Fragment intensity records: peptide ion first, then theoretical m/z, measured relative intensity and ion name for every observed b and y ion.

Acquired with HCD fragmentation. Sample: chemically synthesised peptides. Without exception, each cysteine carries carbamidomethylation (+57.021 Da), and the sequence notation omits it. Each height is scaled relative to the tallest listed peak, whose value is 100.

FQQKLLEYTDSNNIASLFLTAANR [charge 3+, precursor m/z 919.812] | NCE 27
mz=175.119 int=4 = y1
mz=276.134 int=12 = b2
mz=289.162 int=7 = y2
mz=360.199 int=15 = y3
mz=404.193 int=6 = b3
mz=431.236 int=23 = y4
mz=532.288 int=47 = b4
mz=633.822 int=2 = b10++
mz=645.372 int=48 = b5
mz=677.338 int=3 = b11++
mz=734.359 int=5 = b12++
mz=758.456 int=15 = b6
mz=791.381 int=24 = b13++
mz=792.436 int=65 = y7
mz=847.923 int=18 = b14++
mz=883.441 int=3 = b15++
mz=887.499 int=16 = b7
mz=905.520 int=21 = y8
mz=926.957 int=2 = b16++
mz=983.499 int=2 = b17++
mz=992.552 int=52 = y9
mz=1050.562 int=9 = b8
mz=1057.032 int=1 = y19++
mz=1063.589 int=100 = y10
mz=1151.609 int=4 = b9
mz=1176.674 int=11 = y11
mz=1266.636 int=4 = b10
mz=1290.716 int=5 = y12
mz=1353.668 int=2 = b11
mz=1404.759 int=2 = y13
mz=1467.711 int=2 = b12
mz=1491.791 int=1 = y14
mz=1581.754 int=2 = b13

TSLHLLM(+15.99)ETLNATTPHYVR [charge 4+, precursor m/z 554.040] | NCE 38
mz=175.119 int=21 = y1
mz=189.087 int=9 = b2
mz=274.187 int=8 = y2
mz=287.658 int=19 = y4++
mz=333.203 int=2 = b6++
mz=336.185 int=32 = y5++
mz=386.709 int=6 = y6++
mz=406.720 int=6 = b7++
mz=437.251 int=27 = y3
mz=439.230 int=21 = b4
mz=472.751 int=5 = y8++
mz=521.766 int=2 = b9++
mz=529.773 int=5 = y9++
mz=552.314 int=28 = b5
mz=574.310 int=24 = y4
mz=665.398 int=25 = b6
mz=671.362 int=100 = y5
mz=772.410 int=30 = y6
mz=812.433 int=14 = b7
mz=873.458 int=33 = y7
mz=941.476 int=7 = b8
mz=944.495 int=16 = y8
mz=1042.524 int=2 = b9
mz=1058.538 int=11 = y9

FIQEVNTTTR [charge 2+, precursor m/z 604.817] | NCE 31
mz=175.119 int=8 = y1
mz=261.160 int=21 = b2
mz=276.167 int=4 = y2
mz=377.214 int=8 = y3
mz=389.218 int=13 = b3
mz=474.741 int=9 = y8++
mz=478.262 int=12 = y4
mz=518.261 int=6 = b4
mz=531.283 int=4 = y9++
mz=592.305 int=42 = y5
mz=617.329 int=1 = b5
mz=691.373 int=37 = y6
mz=820.416 int=61 = y7
mz=948.474 int=100 = y8
mz=1061.559 int=4 = y9

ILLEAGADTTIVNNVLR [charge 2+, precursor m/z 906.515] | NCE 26
mz=175.119 int=12 = y1
mz=227.175 int=61 = b2
mz=288.203 int=15 = y2
mz=340.259 int=28 = b3
mz=387.271 int=6 = y3
mz=469.302 int=33 = b4
mz=501.314 int=11 = y4
mz=540.339 int=29 = b5
mz=597.361 int=13 = b6
mz=615.357 int=41 = y5
mz=668.398 int=20 = b7
mz=672.367 int=12 = y13++
mz=714.426 int=59 = y6
mz=736.889 int=14 = y14++
mz=783.425 int=15 = b8
mz=793.431 int=40 = y15++
mz=827.510 int=30 = y7
mz=849.973 int=6 = y16++
mz=884.472 int=11 = b9
mz=928.557 int=36 = y8
mz=985.520 int=7 = b10
mz=1029.605 int=38 = y9
mz=1098.604 int=5 = b11
mz=1144.632 int=64 = y10
mz=1197.672 int=7 = b12
mz=1215.669 int=35 = y11
mz=1272.691 int=100 = y12
mz=1343.728 int=66 = y13
mz=1472.770 int=28 = y14
mz=1524.827 int=2 = b15
mz=1585.854 int=10 = y15

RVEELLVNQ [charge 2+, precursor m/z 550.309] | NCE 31
mz=147.076 int=37 = y1
mz=261.119 int=63 = y2
mz=314.177 int=4 = b5++
mz=360.188 int=7 = y3
mz=370.719 int=6 = b6++
mz=385.219 int=3 = b3
mz=420.253 int=3 = b7++
mz=477.274 int=6 = b8++
mz=514.262 int=11 = b4
mz=627.346 int=43 = b5
mz=740.430 int=100 = b6
mz=839.499 int=95 = b7
mz=953.541 int=35 = b8

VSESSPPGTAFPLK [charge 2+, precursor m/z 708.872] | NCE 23
mz=147.113 int=2 = y1
mz=187.108 int=6 = b2
mz=316.150 int=5 = b3
mz=357.250 int=14 = y3
mz=403.182 int=6 = b4
mz=464.269 int=22 = y9++
mz=490.214 int=15 = b5
mz=504.318 int=5 = y4
mz=507.785 int=3 = y10++
mz=575.355 int=2 = y5
mz=587.267 int=2 = b6
mz=615.822 int=6 = y12++
mz=659.338 int=6 = y13++
mz=733.424 int=1 = y7
mz=830.477 int=10 = y8
mz=913.426 int=2 = b10
mz=927.530 int=100 = y9
mz=1014.562 int=15 = y10
mz=1060.495 int=5 = b11
mz=1101.594 int=15 = y11
mz=1230.636 int=4 = y12
mz=1317.668 int=2 = y13

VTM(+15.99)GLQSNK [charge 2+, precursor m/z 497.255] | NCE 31
mz=147.113 int=28 = y1
mz=201.123 int=35 = b2
mz=261.156 int=10 = y2
mz=348.188 int=28 = y3
mz=397.197 int=18 = y7++
mz=405.180 int=5 = b4
mz=447.721 int=33 = y8++
mz=476.246 int=19 = y4
mz=518.264 int=2 = b5
mz=589.330 int=10 = y5
mz=646.352 int=100 = y6
mz=793.387 int=63 = y7
mz=894.435 int=30 = y8

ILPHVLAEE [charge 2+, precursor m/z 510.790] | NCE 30
mz=148.060 int=87 = y1
mz=227.175 int=50 = b2
mz=277.103 int=10 = y2
mz=337.223 int=3 = b6++
mz=348.140 int=8 = y3
mz=397.706 int=2 = y7++
mz=461.224 int=2 = y4
mz=461.287 int=8 = b4
mz=560.355 int=22 = b5
mz=673.440 int=19 = b6
mz=697.352 int=6 = y6
mz=744.477 int=28 = b7
mz=794.404 int=100 = y7
mz=873.519 int=21 = b8
mz=907.488 int=8 = y8

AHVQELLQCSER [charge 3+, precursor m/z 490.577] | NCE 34
mz=175.119 int=42 = y1
mz=209.103 int=32 = b2
mz=276.116 int=4 = y4++
mz=283.140 int=5 = b5++
mz=304.162 int=8 = y2
mz=308.172 int=33 = b3
mz=339.682 int=2 = b6++
mz=340.145 int=4 = y5++
mz=391.194 int=33 = y3
mz=436.230 int=25 = b4
mz=551.224 int=88 = y4
mz=565.273 int=100 = b5
mz=678.357 int=67 = b6
mz=679.283 int=86 = y5
mz=791.441 int=9 = b7
mz=792.367 int=26 = y6

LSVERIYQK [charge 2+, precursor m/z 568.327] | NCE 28
mz=147.113 int=100 = y1
mz=201.123 int=59 = b2
mz=275.171 int=12 = y2
mz=438.235 int=21 = y3
mz=468.269 int=39 = y7++
mz=495.274 int=13 = b8++
mz=511.785 int=76 = y8++
mz=585.336 int=21 = b5
mz=698.420 int=17 = b6
mz=707.420 int=13 = y5
mz=836.462 int=39 = y6
mz=861.483 int=68 = b7
mz=935.531 int=65 = y7
mz=989.541 int=98 = b8
mz=1022.563 int=57 = y8

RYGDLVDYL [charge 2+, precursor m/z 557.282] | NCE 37
mz=132.102 int=13 = y1
mz=295.165 int=9 = y2
mz=320.172 int=1 = b2
mz=492.220 int=44 = b4
mz=605.304 int=36 = b5
mz=704.373 int=13 = b6
mz=819.400 int=100 = b7
mz=982.463 int=3 = b8

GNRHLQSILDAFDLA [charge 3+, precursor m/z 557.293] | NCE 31
mz=203.139 int=22 = y2
mz=328.173 int=2 = b3
mz=397.207 int=12 = b7++
mz=453.749 int=24 = b8++
mz=465.234 int=3 = y4
mz=510.291 int=22 = b9++
mz=567.804 int=87 = b10++
mz=578.316 int=8 = b5
mz=603.323 int=100 = b11++
mz=676.857 int=10 = b12++
mz=706.374 int=11 = b6
mz=734.371 int=94 = b13++
mz=790.913 int=2 = b14++
mz=793.406 int=4 = b7
mz=906.490 int=14 = b8
mz=1019.574 int=6 = b9
mz=1134.601 int=3 = b10
mz=1205.641 int=4 = y11

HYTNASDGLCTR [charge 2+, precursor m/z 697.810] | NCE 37
mz=175.119 int=13 = y1
mz=276.167 int=5 = y2
mz=301.130 int=100 = b2
mz=402.177 int=3 = b3
mz=436.197 int=5 = y3
mz=516.220 int=2 = b4
mz=549.281 int=2 = y4
mz=587.257 int=2 = b5
mz=606.303 int=82 = y5
mz=721.330 int=7 = y6
mz=789.316 int=1 = b7
mz=808.362 int=17 = y7
mz=846.338 int=1 = b8
mz=879.399 int=15 = y8
mz=993.442 int=21 = y9
mz=1094.490 int=79 = y10
mz=1257.553 int=31 = y11

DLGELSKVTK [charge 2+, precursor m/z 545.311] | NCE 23
mz=147.113 int=10 = y1
mz=229.118 int=33 = b2
mz=248.160 int=12 = y2
mz=286.140 int=11 = b3
mz=347.229 int=4 = y3
mz=402.745 int=3 = y7++
mz=415.182 int=15 = b4
mz=431.256 int=63 = y8++
mz=475.324 int=4 = y4
mz=487.798 int=44 = y9++
mz=528.266 int=7 = b5
mz=562.356 int=24 = y5
mz=615.298 int=2 = b6
mz=675.440 int=36 = y6
mz=743.393 int=4 = b7
mz=804.483 int=13 = y7
mz=842.462 int=11 = b8
mz=861.504 int=100 = y8
mz=943.509 int=11 = b9